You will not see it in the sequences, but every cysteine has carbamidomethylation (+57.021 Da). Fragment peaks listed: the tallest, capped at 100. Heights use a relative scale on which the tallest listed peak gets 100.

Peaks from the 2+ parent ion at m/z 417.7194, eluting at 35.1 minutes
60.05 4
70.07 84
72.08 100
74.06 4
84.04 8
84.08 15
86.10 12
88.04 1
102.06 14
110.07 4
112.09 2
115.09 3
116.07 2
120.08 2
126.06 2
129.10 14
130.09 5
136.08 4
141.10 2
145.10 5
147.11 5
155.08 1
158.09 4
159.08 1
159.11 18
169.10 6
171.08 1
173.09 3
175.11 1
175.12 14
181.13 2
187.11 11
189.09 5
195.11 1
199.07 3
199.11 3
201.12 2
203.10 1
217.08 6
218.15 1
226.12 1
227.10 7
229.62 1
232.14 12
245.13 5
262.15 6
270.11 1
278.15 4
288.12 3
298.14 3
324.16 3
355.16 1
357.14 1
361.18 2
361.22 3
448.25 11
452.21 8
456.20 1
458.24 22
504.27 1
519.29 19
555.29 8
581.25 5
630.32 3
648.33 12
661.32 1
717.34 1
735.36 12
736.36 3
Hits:
1. VSEASVSR (secure, 99%)
Formula: C33H59N11O14
Theoretical neutral mass: 833.4243 Da
Precursor error: -0.1 ppm
Bonds covered: 7 of 7
Measured neutral mass: 833.424 Da
Explained peaks: 175.12 [y1+], 262.15 [y2+], 361.22 [y3+], 448.25 [y4+], 519.29 [y5+], 648.33 [y6+], 735.36 [y7+], 187.11 [b2+], 158.09 [y1-NH3+], 245.13 [y2-NH3+], 630.32 [y6-H2O+], 169.10 [b2-H2O+], 298.14 [b3-H2O+], 456.20 [b5-H2O+], 159.11 [a2+], 159.08 [int. AS], 189.09 [int. SE-CO], 199.07 [int. SE-H2O], 217.08 [int. SE], 270.11 [int. SEA-H2O], 288.12 [int. SEA], 60.05 [immonium S], 72.08 [immonium V], 84.04 [immonium E-H2O], 102.06 [immonium E], 112.09 [immonium R-NH3]

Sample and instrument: Sample organism: Glycine max. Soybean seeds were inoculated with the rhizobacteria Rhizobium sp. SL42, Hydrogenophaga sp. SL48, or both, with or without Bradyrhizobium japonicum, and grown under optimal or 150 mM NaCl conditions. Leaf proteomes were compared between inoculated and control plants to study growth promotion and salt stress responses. Sample details: material: leaf; setting: growth chamber, vermiculite; time: 28 days after planting. Proteins were proteolysed with trypsin. Run on Q Exactive HF.